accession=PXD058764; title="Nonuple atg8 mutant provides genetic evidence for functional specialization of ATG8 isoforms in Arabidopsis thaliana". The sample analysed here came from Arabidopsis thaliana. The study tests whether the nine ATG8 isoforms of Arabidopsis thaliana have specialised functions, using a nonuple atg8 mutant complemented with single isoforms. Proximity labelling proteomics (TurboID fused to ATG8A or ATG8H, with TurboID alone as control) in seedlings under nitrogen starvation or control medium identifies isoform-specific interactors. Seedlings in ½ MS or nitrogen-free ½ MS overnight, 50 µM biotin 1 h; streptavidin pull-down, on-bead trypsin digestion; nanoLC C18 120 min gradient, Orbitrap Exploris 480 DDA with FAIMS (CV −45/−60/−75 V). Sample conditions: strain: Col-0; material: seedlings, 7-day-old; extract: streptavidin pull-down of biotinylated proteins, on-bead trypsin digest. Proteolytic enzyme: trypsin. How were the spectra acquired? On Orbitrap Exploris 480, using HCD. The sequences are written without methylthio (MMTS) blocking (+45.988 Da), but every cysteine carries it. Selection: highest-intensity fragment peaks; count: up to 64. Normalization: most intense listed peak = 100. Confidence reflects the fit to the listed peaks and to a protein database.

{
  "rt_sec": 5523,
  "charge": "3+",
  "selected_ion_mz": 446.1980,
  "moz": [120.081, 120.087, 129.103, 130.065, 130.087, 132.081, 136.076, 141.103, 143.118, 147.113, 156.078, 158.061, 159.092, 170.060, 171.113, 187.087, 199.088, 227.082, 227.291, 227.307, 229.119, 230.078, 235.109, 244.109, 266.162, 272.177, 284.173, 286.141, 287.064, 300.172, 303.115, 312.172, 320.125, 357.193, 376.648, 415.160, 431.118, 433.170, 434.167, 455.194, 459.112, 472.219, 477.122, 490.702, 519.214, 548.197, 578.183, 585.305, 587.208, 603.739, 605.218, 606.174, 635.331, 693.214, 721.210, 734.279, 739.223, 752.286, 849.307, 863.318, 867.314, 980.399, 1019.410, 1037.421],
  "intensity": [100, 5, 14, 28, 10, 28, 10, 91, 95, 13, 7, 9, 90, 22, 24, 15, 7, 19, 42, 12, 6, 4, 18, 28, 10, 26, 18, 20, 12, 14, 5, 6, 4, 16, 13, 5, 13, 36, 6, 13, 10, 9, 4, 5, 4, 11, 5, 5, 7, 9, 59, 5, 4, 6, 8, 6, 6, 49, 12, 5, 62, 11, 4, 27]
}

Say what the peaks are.
- 147.113: y1
- 284.173: y2
- 433.170: y3
- 548.197: y4
- 605.218: y5
- 303.115: y5^2
- 752.286: y6
- 376.648: y6^2
- 867.314: y7
- 980.399: y8
- 490.702: y8^2
- 1037.421: y9
- 519.214: y9^2
- 300.172: b2
- 357.193: b3
- 585.305: b5
- 129.103: y1-18
- 130.087: y1-17
- 266.162: y2-18
- 415.160: y3-18
- 587.208: y5-18
- 734.279: y6-18
- 849.307: y7-18
- 1019.410: y9-18
- 603.739: y10-17^2
- 272.177: a2
- 143.118: GL-28 internal
- 171.113: GL internal
- 229.119: LD internal
- 244.109: WG internal
- 286.141: GLD internal
- 287.064: CH internal
- 320.125: DFG internal
- 459.112: GDCH internal
- 472.219: WGLD internal
- 120.081: F immonium
- 159.092: W immonium

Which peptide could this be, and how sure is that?
1. IWGLDFGDCHK [almost certain]

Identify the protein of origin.
(thale cress) hypothetical protein (AT9943_LOCUS11677, A0A7G2EPF5), residues 187 to 197 (shared; other genes: 3).